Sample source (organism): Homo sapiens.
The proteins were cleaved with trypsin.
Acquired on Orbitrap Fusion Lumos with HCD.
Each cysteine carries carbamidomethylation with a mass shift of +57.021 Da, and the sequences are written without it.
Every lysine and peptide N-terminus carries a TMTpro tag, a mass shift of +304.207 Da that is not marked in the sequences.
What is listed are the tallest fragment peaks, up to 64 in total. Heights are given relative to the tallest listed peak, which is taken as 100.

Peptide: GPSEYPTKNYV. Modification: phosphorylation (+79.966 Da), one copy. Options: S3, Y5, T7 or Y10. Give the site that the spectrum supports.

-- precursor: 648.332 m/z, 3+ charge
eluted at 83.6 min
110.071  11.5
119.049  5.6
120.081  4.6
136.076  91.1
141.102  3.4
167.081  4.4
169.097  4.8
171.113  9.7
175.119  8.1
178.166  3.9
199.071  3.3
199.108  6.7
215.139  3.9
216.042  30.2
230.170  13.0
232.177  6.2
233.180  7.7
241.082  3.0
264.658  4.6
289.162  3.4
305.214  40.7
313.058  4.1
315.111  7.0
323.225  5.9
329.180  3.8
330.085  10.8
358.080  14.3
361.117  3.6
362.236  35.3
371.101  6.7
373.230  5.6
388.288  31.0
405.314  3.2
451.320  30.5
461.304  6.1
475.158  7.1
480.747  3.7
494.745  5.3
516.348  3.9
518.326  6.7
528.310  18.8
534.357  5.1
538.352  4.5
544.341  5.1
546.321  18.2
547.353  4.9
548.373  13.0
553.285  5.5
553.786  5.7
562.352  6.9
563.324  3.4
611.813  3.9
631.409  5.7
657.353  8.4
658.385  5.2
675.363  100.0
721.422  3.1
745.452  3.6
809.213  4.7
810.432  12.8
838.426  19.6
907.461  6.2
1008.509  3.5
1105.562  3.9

Modified at Y10: GPSEYPTKNY[+79.9663]V. Judged by y2 at 361.117, y3 at 475.158 and y4 at 907.461, the fit is to Y10 and not to T7. The ion evidence from y3 at 475.158, b5 at 838.426 and y4 at 907.461 matches a modified Y10 and not a modification on Y5. The observation of b3 at 546.321, b4 at 675.363 and b5 at 838.426 is consistent with Y10 and inconsistent with S3.

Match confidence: very strong
Annotated peaks: b4 (675.363), imm(Y) (136.076), cleaved tag (305.214), b1 (362.236), imm(Y(ph)) (216.042), b5 (838.426), b3-H2O (528.310), b3 (546.321), int(NY[+79.9663]) (358.080), a5 (810.432), int(NY[+79.9663]-CO) (330.085), int(PT-CO) (171.113), b4-H2O (657.353), y3 (475.158), a3 (518.326), int(PT) (199.108), y4 (907.461), int(PTK) (631.409), y6(2+)+i (553.786), y6(2+) (553.285), int(TK) (534.357), int(KN) (547.353), y6 (1105.562), int(TK-H2O) (516.348), int(PTKN) (745.452), y2 (361.117), y5 (1008.509)